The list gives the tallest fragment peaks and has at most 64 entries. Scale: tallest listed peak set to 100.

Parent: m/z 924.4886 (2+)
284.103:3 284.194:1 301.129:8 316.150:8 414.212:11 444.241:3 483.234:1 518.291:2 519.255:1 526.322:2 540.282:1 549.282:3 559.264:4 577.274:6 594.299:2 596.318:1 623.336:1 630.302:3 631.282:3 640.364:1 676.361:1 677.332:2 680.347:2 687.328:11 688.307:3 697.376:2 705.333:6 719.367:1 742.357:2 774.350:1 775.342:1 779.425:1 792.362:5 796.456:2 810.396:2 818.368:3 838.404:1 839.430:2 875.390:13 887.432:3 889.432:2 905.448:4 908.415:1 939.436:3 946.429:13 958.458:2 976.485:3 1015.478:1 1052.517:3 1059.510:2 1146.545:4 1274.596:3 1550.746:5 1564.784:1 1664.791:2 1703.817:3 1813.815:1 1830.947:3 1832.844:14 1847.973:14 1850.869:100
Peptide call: VALLENGVLEEYTIER, 90%
Mods: none
Molecular formula: C82H134N20O28
Monoisotopic mass: 1846.9676 Da
Mass error: -2.7 ppm
Explained intensity: 12%
Bond coverage: 9 of 15
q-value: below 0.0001
Protein match: Ribonuclease G (Amuc_0541, B2UP09)
Residues: 17-32
Taxon: Akkermansia muciniphila
Residues the ladder does not order: V1-A2, L4-E5, E11-Y12, T13-R16
Fragment annotation: 284.194 is b3; 518.291 is y4; 526.322 is b5; 623.336 is b6-NH3; 640.364 is b6; 697.376 is b7; 779.425 is b8-NH3; 796.456 is b8; 810.396 is y6; 839.430 is y14 2+; 939.436 is y7; 1052.517 is y8; 1564.784 is y13; 1847.973 is p

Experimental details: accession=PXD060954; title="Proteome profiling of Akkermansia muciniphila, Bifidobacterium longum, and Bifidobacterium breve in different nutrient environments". The sample was taken from Akkermansia muciniphila ATCC BAA-835. Experimental condition: strain: ATCC BAA-835; treatment: monoculture; medium: BHI base medium; material: cell pellet; time: 24 h. The proteins were cleaved with trypsin. Instrument = timsTOF Pro.